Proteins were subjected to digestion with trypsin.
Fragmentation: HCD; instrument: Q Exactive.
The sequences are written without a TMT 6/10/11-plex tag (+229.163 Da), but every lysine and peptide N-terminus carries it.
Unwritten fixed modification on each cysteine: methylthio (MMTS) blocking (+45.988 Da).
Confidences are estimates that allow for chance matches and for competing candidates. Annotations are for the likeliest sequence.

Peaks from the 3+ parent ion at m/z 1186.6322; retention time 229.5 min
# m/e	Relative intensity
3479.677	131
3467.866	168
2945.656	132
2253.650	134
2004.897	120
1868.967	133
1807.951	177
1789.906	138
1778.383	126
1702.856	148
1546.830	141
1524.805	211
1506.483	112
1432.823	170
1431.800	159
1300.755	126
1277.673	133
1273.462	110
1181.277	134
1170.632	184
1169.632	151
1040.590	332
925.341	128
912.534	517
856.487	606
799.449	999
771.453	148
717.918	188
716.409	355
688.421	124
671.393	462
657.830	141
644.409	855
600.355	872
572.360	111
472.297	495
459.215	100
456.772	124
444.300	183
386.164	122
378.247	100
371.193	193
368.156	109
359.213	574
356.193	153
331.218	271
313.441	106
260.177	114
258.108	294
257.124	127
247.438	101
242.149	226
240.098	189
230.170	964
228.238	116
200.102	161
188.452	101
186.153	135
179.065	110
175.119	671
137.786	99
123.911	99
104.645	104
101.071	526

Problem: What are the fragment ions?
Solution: 101.071 is imm(Q), 175.119 is y1, 200.102 is internal-QA, 230.170 is whole tag, 240.098 is internal-QE-18, 242.149 is internal-LQ, 257.124 is internal-QQ, 258.108 is internal-QE, 331.218 is a1, 356.193 is internal-QQV, 359.213 is b1, 368.156 is internal-QEQ-18, 371.193 is internal-LQE, 386.164 is internal-QEQ, 444.300 is a2, 472.297 is b2, 572.360 is a3, 600.355 is b3, 644.409 is y6, 671.393 is b4, 716.409 is y11^2+, 771.453 is a5, 799.449 is b5, 856.487 is y8, 912.534 is b6, 1040.590 is b7, 1169.632 is b8, 1170.632 is b8 isotope, 1431.800 is y11, 1524.805 is b11, 1546.830 is y12, 1789.906 is y14-17

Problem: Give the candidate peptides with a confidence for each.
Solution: ELQAQLQEQQVQVEMDMSKPDLTAALR [high, 99%]

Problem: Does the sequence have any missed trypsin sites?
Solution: It has none.

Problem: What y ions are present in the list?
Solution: y1, y6, y8, y11 and y12.